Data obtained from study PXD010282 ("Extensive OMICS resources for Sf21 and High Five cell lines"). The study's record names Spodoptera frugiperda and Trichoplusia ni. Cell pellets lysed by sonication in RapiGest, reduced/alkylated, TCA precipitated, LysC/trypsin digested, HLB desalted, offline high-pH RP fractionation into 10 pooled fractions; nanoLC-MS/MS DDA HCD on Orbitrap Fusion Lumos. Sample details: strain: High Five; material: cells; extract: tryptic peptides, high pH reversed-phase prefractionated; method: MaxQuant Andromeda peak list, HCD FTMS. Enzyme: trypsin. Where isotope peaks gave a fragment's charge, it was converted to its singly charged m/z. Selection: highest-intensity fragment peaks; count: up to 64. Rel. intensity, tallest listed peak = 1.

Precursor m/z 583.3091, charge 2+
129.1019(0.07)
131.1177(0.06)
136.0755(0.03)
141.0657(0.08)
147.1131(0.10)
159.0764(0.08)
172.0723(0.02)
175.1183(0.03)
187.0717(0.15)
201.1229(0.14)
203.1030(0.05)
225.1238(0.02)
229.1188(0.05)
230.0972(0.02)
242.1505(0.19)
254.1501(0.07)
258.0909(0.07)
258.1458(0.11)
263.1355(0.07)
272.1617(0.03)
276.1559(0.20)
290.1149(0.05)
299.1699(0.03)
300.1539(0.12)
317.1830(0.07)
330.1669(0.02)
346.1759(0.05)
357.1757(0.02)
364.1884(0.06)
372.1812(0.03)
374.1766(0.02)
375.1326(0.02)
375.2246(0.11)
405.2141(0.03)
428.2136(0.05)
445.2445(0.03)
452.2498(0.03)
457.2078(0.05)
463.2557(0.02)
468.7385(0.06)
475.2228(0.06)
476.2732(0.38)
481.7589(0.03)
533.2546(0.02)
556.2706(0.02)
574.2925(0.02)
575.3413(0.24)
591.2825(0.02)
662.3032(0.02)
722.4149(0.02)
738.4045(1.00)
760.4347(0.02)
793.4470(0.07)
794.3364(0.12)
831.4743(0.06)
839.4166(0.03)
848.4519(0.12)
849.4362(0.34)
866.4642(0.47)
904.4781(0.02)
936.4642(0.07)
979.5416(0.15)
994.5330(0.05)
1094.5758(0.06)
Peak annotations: 147.1131 is y1 | 276.1559 is y2 | 375.2246 is y3 | 476.2732 is y4 | 575.3413 is y5 | 738.4045 is y6 | 866.4642 is y7 | 979.5416 is y8 | 1094.5758 is y9 | 187.0717 is b2 | 300.1539 is b3 | 428.2136 is b4 | 591.2825 is b5 | 129.1019 is y1-H2O | 258.1458 is y2-H2O | 848.4519 is y7-H2O | 849.4362 is y7-NH3 | 159.0764 is a2 | 272.1617 is a3 | 201.1229 is int. VT | 229.1188 is int. DL | 242.1505 is int. LQ | 330.1669 is int. TVE | 346.1759 is int. YVT-H2O | 357.1757 is int. DLQ | 364.1884 is int. YVT | 405.2141 is int. LQY | 463.2557 is int. YVTV | 136.0755 is Imm-Y
Match: ADLQYVTVEK
Estimated confidence: 99%
Elemental formula: C52H84N12O18 | Calculated monoisotopic mass: 1164.6027 Da | Mass error: +0.9 ppm | Backbone bonds with an ion: 9 of 9 | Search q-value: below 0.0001 | Protein: Protein bark beetle isoform X1 (LOC113497470, A0A7E5VX16) | Position in protein: 1133-1142 | Organism: Trichoplusia ni | Precursor neutral mass: 1164.604 Da | Residues whose order the peaks leave open: none